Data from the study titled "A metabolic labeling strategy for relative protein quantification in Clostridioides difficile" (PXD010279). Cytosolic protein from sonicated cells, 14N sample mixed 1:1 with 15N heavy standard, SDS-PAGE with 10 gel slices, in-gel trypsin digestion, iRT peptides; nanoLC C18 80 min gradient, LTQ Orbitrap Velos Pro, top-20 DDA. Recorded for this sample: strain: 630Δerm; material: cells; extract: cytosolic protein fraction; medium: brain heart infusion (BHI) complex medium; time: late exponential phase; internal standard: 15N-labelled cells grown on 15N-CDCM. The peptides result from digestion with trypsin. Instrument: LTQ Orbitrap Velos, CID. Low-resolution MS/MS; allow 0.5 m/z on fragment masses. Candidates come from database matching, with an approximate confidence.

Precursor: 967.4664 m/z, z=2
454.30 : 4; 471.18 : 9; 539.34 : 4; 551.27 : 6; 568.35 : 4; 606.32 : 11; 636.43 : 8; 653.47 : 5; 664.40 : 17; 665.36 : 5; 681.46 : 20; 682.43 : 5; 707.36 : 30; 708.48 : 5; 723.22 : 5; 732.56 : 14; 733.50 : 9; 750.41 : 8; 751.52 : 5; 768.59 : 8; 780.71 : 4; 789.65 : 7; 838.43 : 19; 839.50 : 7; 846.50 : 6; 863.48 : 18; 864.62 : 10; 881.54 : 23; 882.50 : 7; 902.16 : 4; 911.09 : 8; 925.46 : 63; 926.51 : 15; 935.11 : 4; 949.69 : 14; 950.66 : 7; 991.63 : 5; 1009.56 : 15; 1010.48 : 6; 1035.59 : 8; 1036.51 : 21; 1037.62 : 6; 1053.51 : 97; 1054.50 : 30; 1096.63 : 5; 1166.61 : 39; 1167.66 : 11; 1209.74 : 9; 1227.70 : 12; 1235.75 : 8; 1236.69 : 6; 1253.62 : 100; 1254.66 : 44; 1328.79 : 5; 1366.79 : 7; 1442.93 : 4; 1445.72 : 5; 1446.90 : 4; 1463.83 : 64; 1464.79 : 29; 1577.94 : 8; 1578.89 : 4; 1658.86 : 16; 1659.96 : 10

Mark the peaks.
ion	m/z
y5	606.32
y6 +T	707.36
y7 +M	838.43
y8 +S	925.46
y9 +Q	1053.51
y10 +I	1166.61
y11 +S	1253.62
y12 +I	1366.79
y13 +P	1463.83
y13++	732.56
y14 +N	1577.94
y14++	789.65
y17++ +GGE	911.09
b5	471.18
b6 +P	568.35
b7 +I	681.46
b8 +S	768.59
b9 +I	881.54
b10 +Q	1009.56
b11 +S	1096.63
b12 +M	1227.70
b13 +T	1328.79
b16 +NTD	1658.86
y9-H2O	1035.59
y9-NH3	1036.51
y11-H2O	1235.75
y13-H2O	1445.72
b5-NH3	454.30
b6-NH3	551.27
b7-NH3	664.40
b8-H2O	750.41
b9-H2O	863.48
b10-H2O	991.63
b12-H2O	1209.74
a7	653.47
b7-NH3 13C	665.36
b7 13C	682.43
y6 13C	708.48
y7 13C	839.50
b9-H2O 13C	864.62
y8 13C	926.51
b10 13C	1010.48
y9-NH3 13C	1037.62
y9 13C	1054.50
y10 13C	1167.66
y11 13C	1254.66
y13-H2O 13C	1446.90
y13 13C	1464.79
y14 13C	1578.89
b16 13C	1659.96

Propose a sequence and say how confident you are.
1) IGGENPISIQSMTNTDTR (confidence 0.99)